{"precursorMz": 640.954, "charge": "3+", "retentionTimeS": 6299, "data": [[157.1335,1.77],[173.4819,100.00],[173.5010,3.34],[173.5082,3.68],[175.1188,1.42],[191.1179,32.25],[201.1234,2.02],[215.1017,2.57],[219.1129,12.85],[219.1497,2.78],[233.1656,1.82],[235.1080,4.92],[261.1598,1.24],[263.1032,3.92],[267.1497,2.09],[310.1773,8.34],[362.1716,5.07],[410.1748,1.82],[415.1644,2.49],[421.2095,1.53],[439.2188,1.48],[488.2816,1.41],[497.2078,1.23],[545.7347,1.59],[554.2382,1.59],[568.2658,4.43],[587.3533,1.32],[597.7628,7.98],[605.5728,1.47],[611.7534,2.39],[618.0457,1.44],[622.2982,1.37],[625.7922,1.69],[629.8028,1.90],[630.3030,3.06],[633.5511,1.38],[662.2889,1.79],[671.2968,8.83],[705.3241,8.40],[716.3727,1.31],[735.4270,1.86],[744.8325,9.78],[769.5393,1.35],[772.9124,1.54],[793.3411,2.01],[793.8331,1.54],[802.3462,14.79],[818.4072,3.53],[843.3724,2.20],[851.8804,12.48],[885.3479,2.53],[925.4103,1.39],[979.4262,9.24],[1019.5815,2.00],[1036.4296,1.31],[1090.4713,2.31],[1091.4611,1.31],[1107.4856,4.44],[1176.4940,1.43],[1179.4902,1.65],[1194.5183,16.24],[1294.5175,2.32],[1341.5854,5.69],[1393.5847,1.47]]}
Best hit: AFVDFFSQC(+58.01)LHEEYK
Probability: 99%
Other candidates: none close
Modifications: carboxymethylation on C9 | Monoisotopic mass: 1919.8400 Da | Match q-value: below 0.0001 | Neutral mass: 1919.840 Da | Residues the ladder does not order: Y14-K15
What each peak is: 191.1179: a2 | 215.1017: int. VD | 219.1129: b2 | 235.1080: int. FS | 263.1032: int. DF | 310.1773: y2 | 362.1716: int. FVD | 410.1748: int. DFF | 421.2095: y3-18 | 439.2188: y3 | 497.2078: int. DFFS | 545.7347: y8-17^2 | 568.2658: y4 | 597.7628: y9^2 | 662.2889: y10-18^2 | 671.2968: y10^2 | 705.3241: y5 | 744.8325: y11^2 | 793.3411: y12-18^2 | 793.8331: y12-17^2 | 802.3462: y12^2 | 818.4072: y6 | 843.3724: y13-17^2 | 851.8804: y13^2 | 925.4103: y14^2 | 979.4262: y7 | 1107.4856: y8 | 1194.5183: y9 | 1341.5854: y10

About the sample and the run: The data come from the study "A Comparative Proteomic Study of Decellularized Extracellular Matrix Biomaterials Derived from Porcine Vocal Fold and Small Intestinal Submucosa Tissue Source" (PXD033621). Organism: Sus scrofa. The digestion used trypsin. The measurements were made on Orbitrap Fusion.